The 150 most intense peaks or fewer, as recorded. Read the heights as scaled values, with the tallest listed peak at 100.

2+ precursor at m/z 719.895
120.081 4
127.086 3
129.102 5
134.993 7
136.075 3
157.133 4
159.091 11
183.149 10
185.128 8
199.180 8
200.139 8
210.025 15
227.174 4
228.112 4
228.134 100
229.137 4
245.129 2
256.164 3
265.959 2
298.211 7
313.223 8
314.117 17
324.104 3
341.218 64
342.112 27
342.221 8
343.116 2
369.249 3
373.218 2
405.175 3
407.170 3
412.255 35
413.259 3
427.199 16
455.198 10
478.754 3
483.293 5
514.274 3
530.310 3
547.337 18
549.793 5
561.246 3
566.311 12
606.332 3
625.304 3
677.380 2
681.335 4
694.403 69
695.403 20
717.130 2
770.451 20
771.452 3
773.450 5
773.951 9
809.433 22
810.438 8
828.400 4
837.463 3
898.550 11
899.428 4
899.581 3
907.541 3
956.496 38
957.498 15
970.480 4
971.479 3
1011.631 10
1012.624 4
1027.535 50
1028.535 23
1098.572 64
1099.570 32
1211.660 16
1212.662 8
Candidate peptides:
1) (carb)-ALLAAFDFPFRK 0.85
2) anything else 0.15
Modified residues: carbamylation on the N-terminus; Elemental formula: C70H103N17O16; Explained intensity: 74%; Bond coverage: 7 of 11; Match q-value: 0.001; Stretches of unproven order: A1-L2, P9-K12
Assignments: Imm-F = 120.081, y1-H2O = 129.102, LA-CO internal = 157.133, LA internal = 185.128, LL-CO internal = 199.180, a2 = 200.139, LL internal = 227.174, b2 = 228.134, b2 isotope = 229.137, FP internal = 245.129, LAA internal = 256.164, LLA internal = 298.211, a3 = 313.223, b3 = 341.218, b3 isotope = 342.221, LLAA internal = 369.249, AAFD internal = 405.175, b4 = 412.255, b4 isotope = 413.259, y7++ = 478.754, b5 = 483.293, y8++ = 514.274, y4-NH3 = 530.310, y4 = 547.337, y9++ = 549.793, y10++ = 606.332, y5-NH3 = 677.380, y5 = 694.403, y5 isotope = 695.403, y6 = 809.433, y6 isotope = 810.438, y7 = 956.496, y7 isotope = 957.498, y8 = 1027.535, y8 isotope = 1028.535, y9 = 1098.572, y9 isotope = 1099.570, y10 = 1211.660, y10 isotope = 1212.662

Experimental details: The digest was prepared with trypsin. Spectra were acquired on Q Exactive Plus.